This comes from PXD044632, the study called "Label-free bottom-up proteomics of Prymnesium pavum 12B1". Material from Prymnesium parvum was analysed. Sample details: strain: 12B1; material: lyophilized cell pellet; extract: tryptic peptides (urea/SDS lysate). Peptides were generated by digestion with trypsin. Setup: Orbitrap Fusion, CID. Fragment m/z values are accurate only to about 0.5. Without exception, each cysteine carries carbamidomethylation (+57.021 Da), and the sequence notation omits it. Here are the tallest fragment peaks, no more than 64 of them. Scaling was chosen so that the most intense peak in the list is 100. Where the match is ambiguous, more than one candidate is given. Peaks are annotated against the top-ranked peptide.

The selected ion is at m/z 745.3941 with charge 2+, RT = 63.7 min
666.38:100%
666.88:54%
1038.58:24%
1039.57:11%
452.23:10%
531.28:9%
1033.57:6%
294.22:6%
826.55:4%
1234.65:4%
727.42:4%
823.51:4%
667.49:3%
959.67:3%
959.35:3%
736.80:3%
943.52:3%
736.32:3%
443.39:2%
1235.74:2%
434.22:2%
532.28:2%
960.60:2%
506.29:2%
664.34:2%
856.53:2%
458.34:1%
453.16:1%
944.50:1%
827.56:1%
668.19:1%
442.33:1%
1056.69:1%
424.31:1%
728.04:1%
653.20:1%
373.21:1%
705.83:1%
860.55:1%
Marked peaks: 452.23: b5, 453.16: b5 M+1, 531.28: y5 or b6-H2O, 664.34: b7, 666.38: y13++, 736.32: prec-H2O++, 826.55: y8, 827.56: y8 M+1, 959.67: b10, 960.60: b10 M+1, 1038.58: y10, 1039.57: y10 M+1, 1234.65: y12, 1235.74: y12 M+1
ID: SAPPVPDPVVPSEAK [very high]
Precursor error: -5.9 ppm
Cleavages seen: 5 of 14
Organism: Prymnesium parvum
Residues the ladder does not order: S1-A2, P4-V5, P6-D7, P8-V10, P11-K15